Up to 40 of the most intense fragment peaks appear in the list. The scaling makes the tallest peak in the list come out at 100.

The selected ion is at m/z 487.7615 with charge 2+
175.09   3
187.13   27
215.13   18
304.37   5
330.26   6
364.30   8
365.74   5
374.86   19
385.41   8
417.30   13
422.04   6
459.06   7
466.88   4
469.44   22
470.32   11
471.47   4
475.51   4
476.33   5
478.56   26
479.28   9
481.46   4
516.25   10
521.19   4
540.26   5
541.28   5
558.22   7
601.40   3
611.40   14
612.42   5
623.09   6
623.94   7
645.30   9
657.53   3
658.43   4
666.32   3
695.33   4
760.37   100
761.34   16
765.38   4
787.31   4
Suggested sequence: TLDEVIER (99%)
Mods: none
Residues the ladder does not order: T1-L2, I6-E7
Peak identities: y(1) at 175.09; y(3) at 417.30; y(4) at 516.25; y(5) at 645.30; y(6) at 760.37; b(2) at 215.13; b(3) at 330.26; b(4) at 459.06; b(5) at 558.22; b(5)-H2O at 540.26; a(2) at 187.13; prec-H2O²⁺ at 478.56; y(6) M+1 at 761.34

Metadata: Species of origin: Magallana gigas. Sample details: material: gill mitochondria; extract: phosphoprotein-enriched mitochondrial proteins. The proteins had been digested by trypsin. Fragment tolerance: 0.5 m/z.